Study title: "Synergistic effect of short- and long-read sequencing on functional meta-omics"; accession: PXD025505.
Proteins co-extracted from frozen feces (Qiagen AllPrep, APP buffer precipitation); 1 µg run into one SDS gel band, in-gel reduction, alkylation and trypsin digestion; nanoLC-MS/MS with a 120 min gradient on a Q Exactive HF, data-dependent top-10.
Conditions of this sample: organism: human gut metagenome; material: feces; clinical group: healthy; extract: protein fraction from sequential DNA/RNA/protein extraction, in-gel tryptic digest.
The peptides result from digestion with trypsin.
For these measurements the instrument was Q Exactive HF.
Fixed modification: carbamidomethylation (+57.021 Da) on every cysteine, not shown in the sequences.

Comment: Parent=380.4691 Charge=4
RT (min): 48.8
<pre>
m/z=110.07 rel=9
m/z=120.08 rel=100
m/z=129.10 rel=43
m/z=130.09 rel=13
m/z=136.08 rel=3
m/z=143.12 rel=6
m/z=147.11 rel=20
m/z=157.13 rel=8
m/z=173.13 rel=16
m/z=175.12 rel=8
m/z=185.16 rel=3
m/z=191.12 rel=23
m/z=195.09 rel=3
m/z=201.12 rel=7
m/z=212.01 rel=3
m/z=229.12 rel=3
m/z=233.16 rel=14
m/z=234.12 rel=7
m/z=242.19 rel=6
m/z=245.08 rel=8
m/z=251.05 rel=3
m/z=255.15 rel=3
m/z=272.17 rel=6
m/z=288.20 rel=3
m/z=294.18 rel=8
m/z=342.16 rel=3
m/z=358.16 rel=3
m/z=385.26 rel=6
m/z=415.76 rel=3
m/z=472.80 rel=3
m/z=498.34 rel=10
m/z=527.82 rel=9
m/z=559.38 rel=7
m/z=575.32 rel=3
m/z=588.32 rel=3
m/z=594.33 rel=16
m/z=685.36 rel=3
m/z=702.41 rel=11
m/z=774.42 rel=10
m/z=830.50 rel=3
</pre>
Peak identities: 147.11 = y1 +K, 702.41 = y6, 830.50 = y7 +K, 415.76 = y7++, 594.33 = y10++ +DEL, 129.10 = y1-H2O, 130.09 = y1-NH3, 527.82 = y9-H2O++, 191.12 = a2, 201.12 = internal LD-CO, 229.12 = internal LD, 242.19 = internal LK, 245.08 = internal DE, 358.16 = internal LDE, 120.08 = Imm-F
Interpretation: AFLDELKAENIKK (0.90)
Chemical formula: C69H115N17O21; Calculated mass: 1517.8453 Da; Error: +1.3 ppm; Bonds covered: 4 of 12; Order not fixed by the main ion series: A1-L3, D4-L6, A8-K12